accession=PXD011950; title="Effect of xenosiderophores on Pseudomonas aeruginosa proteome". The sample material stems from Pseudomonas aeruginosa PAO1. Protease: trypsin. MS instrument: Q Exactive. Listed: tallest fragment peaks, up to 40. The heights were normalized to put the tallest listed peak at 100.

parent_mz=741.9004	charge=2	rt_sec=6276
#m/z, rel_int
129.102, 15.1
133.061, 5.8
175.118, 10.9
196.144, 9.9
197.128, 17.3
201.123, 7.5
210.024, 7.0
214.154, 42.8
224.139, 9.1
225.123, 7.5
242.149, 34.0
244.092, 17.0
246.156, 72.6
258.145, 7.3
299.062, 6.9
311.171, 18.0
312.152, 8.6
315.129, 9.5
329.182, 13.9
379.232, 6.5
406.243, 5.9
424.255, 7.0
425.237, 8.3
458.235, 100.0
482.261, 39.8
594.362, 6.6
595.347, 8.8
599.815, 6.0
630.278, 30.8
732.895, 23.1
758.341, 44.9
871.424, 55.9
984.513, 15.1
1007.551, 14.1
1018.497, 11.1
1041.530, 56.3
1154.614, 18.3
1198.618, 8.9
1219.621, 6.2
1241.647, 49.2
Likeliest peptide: QLSLGLLQGDPDAR [0.99]
Mods: none; Elemental formula: C63H107N19O22; Calculated monoisotopic mass: 1481.7838 Da; Matched intensity: 85%; Backbone bonds with an ion: 10 of 13; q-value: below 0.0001; Organism: Pseudomonas aeruginosa; Residues the ladder does not order: Q1-L2, G9-D10, P11-D12
Assignments: 175.118: y1; 246.156: y2; 458.235: y4; 630.278: y6; 758.341: y7; 871.424: y8; 984.513: y9; 1041.530: y10; 1154.614: y11; 1241.647: y12; 242.149: b2; 329.182: b3; 224.139: b2-H2O; 225.123: b2-NH3; 311.171: b3-H2O; 312.152: b3-NH3; 424.255: b4-H2O; 425.237: b4-NH3; 482.261: b5-NH3; 594.362: b6-H2O; 595.347: b6-NH3; 1007.551: b10-H2O; 1219.621: b12-H2O; 214.154: a2; 732.895: precursor-H2O²⁺; 201.123: LS internal; 258.145: SLG internal